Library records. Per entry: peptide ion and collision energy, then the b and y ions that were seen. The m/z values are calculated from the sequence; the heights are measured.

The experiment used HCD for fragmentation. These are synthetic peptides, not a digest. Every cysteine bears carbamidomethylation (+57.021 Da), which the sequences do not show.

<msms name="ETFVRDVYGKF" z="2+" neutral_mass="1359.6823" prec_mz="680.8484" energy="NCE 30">
<mass_to_charge>1195.61 1130.60 1067.52 1010.49 983.53 884.46 847.43 748.36 633.34 616.33 613.33 598.31 514.27 378.17 351.20 294.18 231.10 166.09</mass_to_charge>
<RelativeIntensity>1100 1300 8700 9999 1400 1200 5297 3000 800 1300 800 1500 1899 700 3300 3701 1300 1200</RelativeIntensity>
<label>"b10" "y9" "b9" "b8" "y8" "y7" "b7" "b6" "b5" "y10++" "y5" "b10++" "y4" "b3" "y3" "y2" "b2" "y1"</label>
</msms>

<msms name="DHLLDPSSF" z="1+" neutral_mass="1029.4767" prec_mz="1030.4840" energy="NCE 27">
<mass_to_charge>915.46 865.41 778.37 691.34 594.29 552.23 479.26 437.20 366.18 253.12 253.09</mass_to_charge>
<RelativeIntensity>400 700 1100 400 9999 900 2300 1800 5600 400 3401</RelativeIntensity>
<label>"y8" "b8" "b7" "b6" "b5" "y5" "b4" "y4" "b3" "y2" "b2"</label>
</msms>

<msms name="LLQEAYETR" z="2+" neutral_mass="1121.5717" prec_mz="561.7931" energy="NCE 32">
<mass_to_charge>1009.49 896.41 768.35 639.31 568.27 555.31 505.25 484.28 448.71 405.21 355.23 320.16 284.64 276.17 227.18 175.12</mass_to_charge>
<RelativeIntensity>1200 9999 7699 5600 3300 100 300 300 500 2500 900 300 300 3401 2500 900</RelativeIntensity>
<label>"y8" "y7" "y6" "y5" "y4" "b5" "y8++" "b4" "y7++" "y3" "b3" "y5++" "y4++" "y2" "b2" "y1"</label>
</msms>

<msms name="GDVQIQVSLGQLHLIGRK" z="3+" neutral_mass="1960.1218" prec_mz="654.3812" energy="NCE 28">
<mass_to_charge>1221.74 1021.63 895.04 845.51 827.43 781.48 724.94 723.46 660.91 641.33 611.37 586.40 567.86 513.27 511.32 473.32 400.18 360.24 272.12 147.11</mass_to_charge>
<RelativeIntensity>500 750 1000 2749 500 9999 8749 1000 5497 500 5248 1000 1250 1000 1750 750 2250 1000 1750 2500</RelativeIntensity>
<label>"y11" "y9" "y16++" "y15++" "b8" "y14++" "y13++" "y6" "y12++" "b6" "y11++" "y5" "y10++" "b5" "y9++" "y4" "b4" "y3" "b3" "y1"</label>
</msms>

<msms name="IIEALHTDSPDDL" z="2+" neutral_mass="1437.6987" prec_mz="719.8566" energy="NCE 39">
<mass_to_charge>1325.62 1307.61 1212.54 1192.58 1083.50 1012.46 980.50 899.37 893.47 778.45 677.40 546.24 540.34 459.21 427.26 362.16 356.22 247.13 227.18 132.10</mass_to_charge>
<RelativeIntensity>200 500 500 300 200 300 900 1300 1100 600 1700 1000 1000 4799 6298 400 4699 4899 9999 6498</RelativeIntensity>
<label>"y12" "b12" "y11" "b11" "y10" "y9" "b9" "y8" "b8" "b7" "b6" "y5" "b5" "y4" "b4" "y3" "b3" "y2" "b2" "y1"</label>
</msms>

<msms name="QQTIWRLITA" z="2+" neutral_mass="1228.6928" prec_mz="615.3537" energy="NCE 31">
<mass_to_charge>1101.64 1039.60 973.58 926.52 872.54 813.44 759.45 573.37 570.83 520.31 463.76 407.22 358.17 257.12 191.10</mass_to_charge>
<RelativeIntensity>500 1200 9398 1000 3100 400 9999 2500 700 400 1500 500 700 2099 7201</RelativeIntensity>
<label>"y9" "b8" "y8" "b7" "y7" "b6" "y6" "y5" "b9++" "b8++" "b7++" "b6++" "b3" "b2" "y2"</label>
</msms>

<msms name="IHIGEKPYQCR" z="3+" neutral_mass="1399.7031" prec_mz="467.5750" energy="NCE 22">
<mass_to_charge>723.32 678.39 644.32 626.27 575.79 550.30 519.25 463.21 426.21 364.23 362.17 251.15</mass_to_charge>
<RelativeIntensity>1000 200 700 100 9999 200 2900 200 300 900 800 3100</RelativeIntensity>
<label>"y5" "b6" "y10++" "y4" "y9++" "b5" "y8++" "y3" "y6++" "b3" "y5++" "b2"</label>
</msms>

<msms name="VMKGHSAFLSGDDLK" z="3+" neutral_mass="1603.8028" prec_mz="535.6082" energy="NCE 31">
<mass_to_charge>1345.62 1052.53 971.51 965.49 894.46 858.43 753.37 747.39 711.36 687.85 673.31 640.32 634.30 623.81 615.80 595.30 553.29 547.27 529.78 526.77 490.25 486.26 429.72 375.22 374.20 356.18 320.67 317.66 277.15 260.20 231.12 147.11</mass_to_charge>
<RelativeIntensity>100 1100 600 900 3100 1899 3999 4599 1600 5297 1100 300 9999 900 400 900 700 2700 300 100 400 1000 2199 1100 300 1600 800 300 300 5000 1400 2500</RelativeIntensity>
<label>"b13" "y10" "b9" "y9" "y8" "b8" "y14++" "y7" "b7" "y13++" "b13++" "b6" "y6" "y12++" "b12++" "y11++" "b5" "y5" "b10++" "y10++" "y4" "b9++" "b8++" "y3" "y7++" "b7++" "b6++" "y6++" "b5++" "y2" "b2" "y1"</label>
</msms>

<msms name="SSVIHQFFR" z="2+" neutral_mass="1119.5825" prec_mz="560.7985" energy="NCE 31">
<mass_to_charge>946.53 847.46 799.41 734.37 652.34 597.31 524.28 517.28 473.77 469.26 424.23 387.22 367.69 322.19 274.14 175.12 175.07</mass_to_charge>
<RelativeIntensity>1000 4499 300 9999 400 4799 800 1200 1600 1500 2600 400 5200 700 2500 900 800</RelativeIntensity>
<label>"y7" "y6" "b7" "y5" "b6" "y4" "b5" "y8++" "y7++" "y3" "y6++" "b4" "y5++" "y2" "b3" "y1" "b2"</label>
</msms>

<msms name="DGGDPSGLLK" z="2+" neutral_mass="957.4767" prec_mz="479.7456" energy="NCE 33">
<mass_to_charge>843.46 786.44 729.41 699.29 614.39 586.21 517.33 430.30 373.28 365.21 345.10 307.70 260.20 230.08 173.06 147.11</mass_to_charge>
<RelativeIntensity>1100 1500 800 200 9999 100 1400 800 200 100 1800 2600 1200 2300 3501 1200</RelativeIntensity>
<label>"y9" "y8" "y7" "b8" "y6" "b7" "y5" "y4" "y3" "y7++" "b4" "y6++" "y2" "b3" "b2" "y1"</label>
</msms>

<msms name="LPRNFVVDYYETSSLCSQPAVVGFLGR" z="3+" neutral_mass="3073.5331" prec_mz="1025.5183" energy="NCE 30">
<mass_to_charge>1784.89 1497.74 1490.78 1403.75 1396.69 1290.66 1267.65 1130.63 1104.58 1043.60 1016.48 941.52 915.54 826.49 818.49 749.37 747.45 727.42 698.85 648.38 634.33 628.36 552.80 549.31 492.29 481.29 471.26 458.27 367.25 345.22 232.14 211.14 175.12</mass_to_charge>
<RelativeIntensity>100 200 600 800 600 2800 900 2500 1400 1400 400 2099 9999 1000 400 300 900 700 600 2900 300 100 100 3000 400 100 400 600 100 700 900 100 600</RelativeIntensity>
<label>"b15" "b12" "y14" "y13" "b11" "y12" "b10" "y11" "b9" "y10" "b17++" "b8" "y9" "b7" "y8" "b12++" "y7" "b6" "b11++" "y6" "b10++" "b5" "b9++" "y5" "y4" "b4" "b8++" "y9++" "b3" "y3" "y2" "b2" "y1"</label>
</msms>

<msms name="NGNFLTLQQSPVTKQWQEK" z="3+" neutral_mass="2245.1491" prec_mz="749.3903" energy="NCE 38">
<mass_to_charge>1358.71 1230.65 1143.62 1046.56 947.49 850.95 846.45 800.43 743.89 718.35 679.86 615.83 590.29 572.31 546.27 474.25 433.18 404.21 286.11 276.16 172.07 147.11</mass_to_charge>
<RelativeIntensity>1300 4799 9901 1800 6498 1100 3999 1500 400 5497 400 1300 6498 2400 300 300 4399 1800 9198 2800 9999 2400</RelativeIntensity>
<label>"y11" "y10" "y9" "y8" "y7" "y14++" "y6" "y13++" "y12++" "y5" "y11++" "y10++" "y4" "y9++" "b5" "y7++" "b4" "y3" "b3" "y2" "b2" "y1"</label>
</msms>